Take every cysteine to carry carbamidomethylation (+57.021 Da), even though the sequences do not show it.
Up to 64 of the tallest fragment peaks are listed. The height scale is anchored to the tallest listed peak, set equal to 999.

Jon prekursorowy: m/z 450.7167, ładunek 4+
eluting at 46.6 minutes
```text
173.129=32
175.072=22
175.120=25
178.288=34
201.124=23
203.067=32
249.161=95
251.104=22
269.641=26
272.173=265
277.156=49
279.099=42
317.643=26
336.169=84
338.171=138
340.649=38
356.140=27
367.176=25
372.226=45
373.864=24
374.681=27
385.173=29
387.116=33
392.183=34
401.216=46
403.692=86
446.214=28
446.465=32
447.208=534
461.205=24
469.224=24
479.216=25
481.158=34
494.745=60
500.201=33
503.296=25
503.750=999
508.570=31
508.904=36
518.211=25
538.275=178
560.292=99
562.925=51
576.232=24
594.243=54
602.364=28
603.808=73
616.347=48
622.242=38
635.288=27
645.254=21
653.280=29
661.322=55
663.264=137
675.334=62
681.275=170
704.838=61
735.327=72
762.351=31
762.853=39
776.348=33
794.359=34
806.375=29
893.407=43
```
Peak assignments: 175.120: y1 +R, 272.173: y2 +P, 401.216: y3 +E, 538.275: y4 +H, 269.641: y4++, 675.334: y5 +H, 338.171: y5++, 806.375: y6 +M, 403.692: y6++, 893.407: y7 +S, 447.208: y7++, 503.750: y8++ +L, 336.169: y8+++, 560.292: y9++ +I, 373.864: y9+++, 603.808: y10++ +S, 661.322: y11++ +D, 704.838: y12++ +S, 762.351: y13++ +D, 508.570: y13+++, 562.925: y14+++ +Y, 277.156: b2 +IY, 392.183: b3 +D, 479.216: b4 +S, 594.243: b5 +D, 681.275: b6 +S, 794.359: b7 +I, 494.745: y8-H2O++, 461.205: b4-H2O, 576.232: b5-H2O, 663.264: b6-H2O, 776.348: b7-H2O, 249.161: a2, 653.280: a6, 446.214: precursor-H2O++++, 173.129: int. SI-CO, 175.072: int. DS-CO, 201.124: int. SI, 203.067: int. DS, 251.104: int. YD-CO, 279.099: int. YD, 356.140: int. SMH, 469.224: int. LSMH, 481.158: int. YDSD, 446.465: precursor-H2O++++ M+1, 508.904: y13+++ M+1, 762.853: y13++ M+1
Leading candidate: IYDSDSILSMHHEPR
ID confidence: very strong, 99%
Lower-ranked matches: none close
PTMs: none | Chemical formula: C77H118N22O26S | Monoisotopic mass: 1798.8308 Da | Mass error: +3.8 ppm | Explained intensity: 88% | Backbone bonds with an ion: 14 of 14

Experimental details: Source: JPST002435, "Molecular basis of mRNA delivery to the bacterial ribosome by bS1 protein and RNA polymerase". The origin of the sample is Escherichia coli. Whole-cell cross-linking of E. coli, RpoB pull-down, digestion, peptide size-exclusion chromatography fractionation; LC-MS/MS on Orbitrap Fusion Lumos. Sample conditions: fraction: peptide SEC fraction 11. Proteins were digested with trypsin. Spectra from Orbitrap Fusion Lumos, fragmentation method HCD.